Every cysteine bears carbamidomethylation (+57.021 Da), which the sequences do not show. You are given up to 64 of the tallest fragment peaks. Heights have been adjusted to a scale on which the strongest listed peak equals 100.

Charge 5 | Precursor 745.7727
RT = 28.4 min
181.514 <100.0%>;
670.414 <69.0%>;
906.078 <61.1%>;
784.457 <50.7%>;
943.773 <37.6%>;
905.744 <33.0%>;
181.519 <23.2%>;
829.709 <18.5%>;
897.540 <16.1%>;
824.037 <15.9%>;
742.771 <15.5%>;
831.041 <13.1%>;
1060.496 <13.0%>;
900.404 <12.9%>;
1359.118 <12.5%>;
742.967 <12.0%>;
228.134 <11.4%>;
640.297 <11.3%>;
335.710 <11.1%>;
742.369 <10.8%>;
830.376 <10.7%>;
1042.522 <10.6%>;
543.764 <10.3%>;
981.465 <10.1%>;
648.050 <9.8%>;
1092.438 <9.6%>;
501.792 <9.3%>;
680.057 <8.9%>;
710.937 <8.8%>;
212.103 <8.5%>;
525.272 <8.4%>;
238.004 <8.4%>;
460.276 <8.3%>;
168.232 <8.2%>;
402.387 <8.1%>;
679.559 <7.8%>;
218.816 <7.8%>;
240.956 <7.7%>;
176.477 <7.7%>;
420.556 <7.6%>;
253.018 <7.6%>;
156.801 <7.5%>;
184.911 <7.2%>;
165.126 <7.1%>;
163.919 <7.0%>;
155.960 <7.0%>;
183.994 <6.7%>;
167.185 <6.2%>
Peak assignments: 460.28 y(4), 670.41 y(6), 335.71 y(6)(2+), 784.46 y(7), 897.54 y(8), 212.10 b(2), 829.71 b(23)(3+), 905.74 b(25)(3+), 742.37 precursor-NH3(5+), 906.08 b(25)(3+) iso1
Best hit: NPSSVAEEHSNKM(ox)AMPGDRISMTVELINPIAIEK (confidence 20%); or NPSSVAEEHSNKMAM(ox)PGDRISMTVELINPIAIEK (confidence 20%); or NPSSVAEEHSNKMAMPGDRISM(ox)TVELINPIAIEK (confidence 15%); or other (confidence 45%)
Positional isomers that this scan does not fully resolve.

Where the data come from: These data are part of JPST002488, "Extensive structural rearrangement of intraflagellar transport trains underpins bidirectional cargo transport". Derived from Chlamydomonas reinhardtii. Sample conditions: strain: CC-4422 (dhc1b-3, mt+); genotype: dhc1b-3 temperature-sensitive dynein-2 heavy chain mutant; material: cilia; treatment: 34 °C for 10 hours, in situ DSSO cross-linking; medium: Tris-acetate-phosphate (TAP); extract: DSSO cross-linked peptides, size exclusion chromatography fraction; fraction: SEC B2. Proteolytic enzyme: trypsin. The instrument in this experiment was Orbitrap Eclipse.